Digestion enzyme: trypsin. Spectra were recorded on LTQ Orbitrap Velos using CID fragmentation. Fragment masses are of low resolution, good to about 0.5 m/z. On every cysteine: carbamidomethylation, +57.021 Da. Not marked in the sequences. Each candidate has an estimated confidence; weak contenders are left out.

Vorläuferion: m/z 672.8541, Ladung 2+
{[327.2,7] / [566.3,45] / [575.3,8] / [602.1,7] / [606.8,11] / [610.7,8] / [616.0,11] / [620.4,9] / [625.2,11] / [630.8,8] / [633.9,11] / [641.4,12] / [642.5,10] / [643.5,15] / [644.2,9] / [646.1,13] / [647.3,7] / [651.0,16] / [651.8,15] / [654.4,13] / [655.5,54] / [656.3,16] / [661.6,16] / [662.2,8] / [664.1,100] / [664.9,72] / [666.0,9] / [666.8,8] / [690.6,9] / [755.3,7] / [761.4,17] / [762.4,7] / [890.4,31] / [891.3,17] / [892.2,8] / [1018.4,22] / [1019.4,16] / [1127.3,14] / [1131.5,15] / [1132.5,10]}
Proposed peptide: NVLKEGQ[+0.9840]EVEAK 0.95
PTMs: deamidation on Q7; Molecular formula: C57H97N15O22; Calculated mass: 1343.6933 Da; Bonds covered: 8 of 11; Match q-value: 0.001; Neutral mass: 1343.694 Da; Order not shown by the fragments: E8-E10, A11-K12
Labelled peaks:
{[327.2,7] <b3> / [566.3,45] <b5-H2O or y10(2+)> / [575.3,8] <y5> / [602.1,7] <?> / [606.8,11] <?> / [610.7,8] <?> / [616.0,11] <y11(2+)> / [620.4,9] <?> / [625.2,11] <?> / [630.8,8] <?> / [633.9,11] <?> / [641.4,12] <b6> / [642.5,10] <?> / [643.5,15] <?> / [644.2,9] <?> / [646.1,13] <?> / [647.3,7] <?> / [651.0,16] <?> / [651.8,15] <?> / [654.4,13] <?> / [655.5,54] <?> / [656.3,16] <?> / [661.6,16] <?> / [662.2,8] <?> / [664.1,100] <prec-H2O(2+)> / [664.9,72] <?> / [666.0,9] <?> / [666.8,8] <?> / [690.6,9] <?> / [755.3,7] <?> / [761.4,17] <y7> / [762.4,7] <y7 iso1> / [890.4,31] <y8> / [891.3,17] <y8 iso1> / [892.2,8] <?> / [1018.4,22] <y9> / [1019.4,16] <y9 iso1> / [1127.3,14] <b10> / [1131.5,15] <y10> / [1132.5,10] <y10 iso1>}